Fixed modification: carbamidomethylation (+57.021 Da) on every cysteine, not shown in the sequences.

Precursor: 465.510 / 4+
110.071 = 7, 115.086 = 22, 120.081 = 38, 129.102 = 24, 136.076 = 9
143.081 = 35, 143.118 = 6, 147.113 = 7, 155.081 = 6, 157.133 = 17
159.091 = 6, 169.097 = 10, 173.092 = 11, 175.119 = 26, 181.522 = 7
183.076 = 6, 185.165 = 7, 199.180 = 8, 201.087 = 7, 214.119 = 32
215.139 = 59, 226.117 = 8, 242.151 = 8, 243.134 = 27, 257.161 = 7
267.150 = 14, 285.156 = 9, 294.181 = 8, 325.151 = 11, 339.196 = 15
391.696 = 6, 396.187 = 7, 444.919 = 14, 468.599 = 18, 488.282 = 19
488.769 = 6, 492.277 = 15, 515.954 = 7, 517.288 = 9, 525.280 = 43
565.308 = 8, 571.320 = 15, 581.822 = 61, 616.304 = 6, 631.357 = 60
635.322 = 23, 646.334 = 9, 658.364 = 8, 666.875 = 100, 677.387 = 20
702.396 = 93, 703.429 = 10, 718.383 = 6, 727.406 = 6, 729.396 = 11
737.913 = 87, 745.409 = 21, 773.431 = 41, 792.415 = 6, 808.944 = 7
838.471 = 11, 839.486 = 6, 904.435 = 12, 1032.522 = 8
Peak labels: y11 2+ (666.88), y12 2+ (702.40), y13 2+ (737.91), y9 2+ (581.82), y10 2+ (631.36), a2 (215.14), y8 2+ (525.28), y14 2+ (773.43), F immonium (120.08), int AA (143.08), int AAA (214.12), b2 (243.13), y1 (175.12), int AA-CO (115.09), y5 (677.39), y12 3+ (468.60), y5 2+ (339.20), y13 3+ (492.28), y11 3+ (444.92), y7-NH3 (904.44), y13-NH3 2+ (729.40), int EA-CO (173.09), int AAAA (285.16), y8-NH3 (1032.52), int AAV (242.15), y11-NH3 2+ (658.36), y14 3+ (515.95), int EA (201.09), y15 2+ (808.94), y6 (792.42), int EA-H2O (183.08)
Proposed peptide: LEAAAAAVIKEDQAFRR
Confidence in the match: 99%
Intensity explained: 73% | Backbone bonds with an ion: 11 of 16 | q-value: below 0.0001 | Protein match: threonine--tRNA ligase (TGME49_300260, S8EWL8) | Species: Toxoplasma gondii | Precursor neutral mass: 1858.011 Da

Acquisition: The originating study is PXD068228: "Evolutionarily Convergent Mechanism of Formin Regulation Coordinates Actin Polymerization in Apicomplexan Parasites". Taxon: Toxoplasma gondii ME49. The sample: strain: ME49; extract: in-gel tryptic digest. Protease for the digest: trypsin. Measured on Orbitrap Eclipse.